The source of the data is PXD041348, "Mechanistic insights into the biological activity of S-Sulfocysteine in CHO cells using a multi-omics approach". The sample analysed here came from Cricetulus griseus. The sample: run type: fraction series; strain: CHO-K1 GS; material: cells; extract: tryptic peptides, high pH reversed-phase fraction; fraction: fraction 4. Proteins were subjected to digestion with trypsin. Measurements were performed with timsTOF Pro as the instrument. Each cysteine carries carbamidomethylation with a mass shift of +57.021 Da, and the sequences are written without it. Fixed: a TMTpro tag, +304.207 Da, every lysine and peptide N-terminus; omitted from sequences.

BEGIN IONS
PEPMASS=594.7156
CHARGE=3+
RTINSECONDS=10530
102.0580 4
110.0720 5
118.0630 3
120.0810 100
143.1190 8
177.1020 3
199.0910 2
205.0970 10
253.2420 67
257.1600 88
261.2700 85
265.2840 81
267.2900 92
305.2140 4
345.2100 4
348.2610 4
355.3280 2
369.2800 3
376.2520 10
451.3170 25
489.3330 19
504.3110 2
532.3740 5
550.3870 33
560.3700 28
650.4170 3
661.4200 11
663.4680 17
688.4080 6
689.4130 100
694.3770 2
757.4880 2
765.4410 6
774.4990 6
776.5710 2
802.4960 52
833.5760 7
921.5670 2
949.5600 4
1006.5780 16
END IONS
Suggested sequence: ALAELFGLLVK (prob. 99%)
Modifications: only the fixed ones
Calculated mass: 1781.1312 Da
Matched intensity: 49%
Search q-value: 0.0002
Precursor neutral mass: 1781.125 Da
Annotated peaks:
120.0810	imm. F
177.1020	int. FG-28
205.0970	int. FG
305.2140	whole tag
376.2520	b1
451.3170	y1
489.3330	b2
532.3740	a3
550.3870	y2
560.3700	b3
661.4200	a4
663.4680	y3
689.4130	b4
774.4990	a5
802.4960	b5
833.5760	y5
921.5670	a6
949.5600	b6
1006.5780	b7